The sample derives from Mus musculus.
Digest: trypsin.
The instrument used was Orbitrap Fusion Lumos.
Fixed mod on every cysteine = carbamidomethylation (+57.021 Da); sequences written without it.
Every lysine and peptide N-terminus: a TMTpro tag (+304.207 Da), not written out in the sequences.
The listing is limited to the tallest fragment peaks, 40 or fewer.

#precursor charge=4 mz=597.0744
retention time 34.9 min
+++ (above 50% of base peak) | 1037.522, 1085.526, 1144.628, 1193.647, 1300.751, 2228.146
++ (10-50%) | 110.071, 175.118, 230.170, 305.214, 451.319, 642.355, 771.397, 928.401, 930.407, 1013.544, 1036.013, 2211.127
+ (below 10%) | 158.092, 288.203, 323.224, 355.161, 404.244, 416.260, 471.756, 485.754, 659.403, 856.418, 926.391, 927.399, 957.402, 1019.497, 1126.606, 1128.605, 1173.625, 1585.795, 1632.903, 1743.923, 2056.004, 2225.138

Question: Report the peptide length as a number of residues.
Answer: 15 residues.

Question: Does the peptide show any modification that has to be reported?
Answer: No reportable modification.

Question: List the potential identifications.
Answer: RGEEGHDPKEPEQLR
Confidence: secure

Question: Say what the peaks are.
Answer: [(110.071, "imm. H"), (158.092, "y1-NH3"), (175.118, "y1"), (288.203, "y2"), (305.214, "tag ion"), (355.161, "PEQ internal"), (416.260, "y3"), (485.754, "b6++"), (642.355, "y5"), (659.403, "PKE internal"), (771.397, "y6"), (1085.526, "b7"), (1300.751, "y8"), (1743.923, "b10")]

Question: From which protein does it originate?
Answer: Heterogeneous nuclear ribonucleoprotein A3 (Hnrnpa3, Q8BG05), residues 21 to 35.